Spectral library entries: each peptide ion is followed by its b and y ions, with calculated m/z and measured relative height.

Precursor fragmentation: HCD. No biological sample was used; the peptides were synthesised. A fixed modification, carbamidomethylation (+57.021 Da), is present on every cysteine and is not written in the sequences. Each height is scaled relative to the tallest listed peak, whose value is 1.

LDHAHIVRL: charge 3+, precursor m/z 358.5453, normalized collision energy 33
132.102 -> 0.12 = y1
229.118 -> 0.03 = b2
287.640 -> 0.04 = b5(2+)
288.203 -> 0.14 = y2
319.211 -> 0.20 = y5(2+)
354.729 -> 0.08 = y6(2+)
366.177 -> 0.09 = b3
387.271 -> 0.90 = y3
423.259 -> 0.20 = y7(2+)
437.214 -> 0.08 = b4
471.767 -> 0.06 = b8(2+)
480.772 -> 0.15 = y8(2+)
500.355 -> 0.68 = y4
574.273 -> 0.08 = b5
637.414 -> 1.00 = y5
708.452 -> 0.98 = y6

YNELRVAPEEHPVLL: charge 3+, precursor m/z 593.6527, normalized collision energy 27
132.102 -> 0.67 = y1
245.186 -> 0.46 = y2
278.114 -> 0.44 = b2
338.674 -> 0.20 = b5(2+)
388.208 -> 0.27 = b6(2+)
407.156 -> 0.11 = b3
423.727 -> 0.33 = b7(2+)
441.307 -> 0.34 = y4
467.256 -> 0.33 = y8(2+)
472.253 -> 0.02 = b8(2+)
502.774 -> 0.02 = y9(2+)
536.775 -> 0.01 = b9(2+)
578.366 -> 0.05 = y5
601.296 -> 0.02 = b10(2+)
630.359 -> 0.09 = y11(2+)
669.826 -> 0.54 = b11(2+)
676.341 -> 0.17 = b5
686.901 -> 0.36 = y12(2+)
707.409 -> 0.07 = y6
718.352 -> 0.20 = b12(2+)
751.422 -> 0.93 = y13(2+)
767.886 -> 0.96 = b13(2+)
775.410 -> 0.21 = b6
808.444 -> 1.00 = y14(2+)
824.428 -> 0.93 = b14(2+)
836.451 -> 0.06 = y7
846.447 -> 0.39 = b7
933.504 -> 0.83 = y8
1004.541 -> 0.04 = y9
1072.542 -> 0.02 = b9
1103.609 -> 0.02 = y10
1201.585 -> 0.12 = b10
1338.644 -> 0.07 = b11

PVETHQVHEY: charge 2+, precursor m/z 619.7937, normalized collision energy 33
182.081 -> 1.00 = y1
197.128 -> 0.98 = b2
311.124 -> 0.10 = y2
326.171 -> 0.44 = b3
346.672 -> 0.11 = b6(2+)
406.688 -> 0.12 = y6(2+)
427.219 -> 0.16 = b4
448.183 -> 0.86 = y3
464.735 -> 0.78 = b8(2+)
521.733 -> 0.12 = y8(2+)
529.257 -> 0.69 = b9(2+)
547.251 -> 0.30 = y4
564.278 -> 0.18 = b5
571.267 -> 0.36 = y9(2+)
675.310 -> 0.29 = y5
692.336 -> 0.52 = b6
791.405 -> 0.86 = b7
812.369 -> 0.44 = y6
913.416 -> 0.63 = y7
928.464 -> 0.20 = b8
1042.459 -> 0.86 = y8
1141.527 -> 0.26 = y9

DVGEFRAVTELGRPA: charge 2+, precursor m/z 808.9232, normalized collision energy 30
187.108 -> 0.29 = y2
215.103 -> 0.04 = b2
272.124 -> 0.03 = b3
400.230 -> 0.03 = y4
401.167 -> 0.02 = b4
513.314 -> 0.14 = y5
608.844 -> 0.30 = y11(2+)
642.357 -> 0.03 = y6
701.875 -> 0.11 = y13(2+)
704.336 -> 0.03 = b6
715.873 -> 0.55 = b13(2+)
743.405 -> 0.07 = y7
751.410 -> 1.00 = y14(2+)
764.399 -> 0.04 = b14(2+)
842.473 -> 0.04 = y8
874.442 -> 0.02 = b8
913.510 -> 0.09 = y9
975.489 -> 0.02 = b9
1104.532 -> 0.10 = b10
1217.616 -> 0.04 = b11
1274.638 -> 0.03 = b12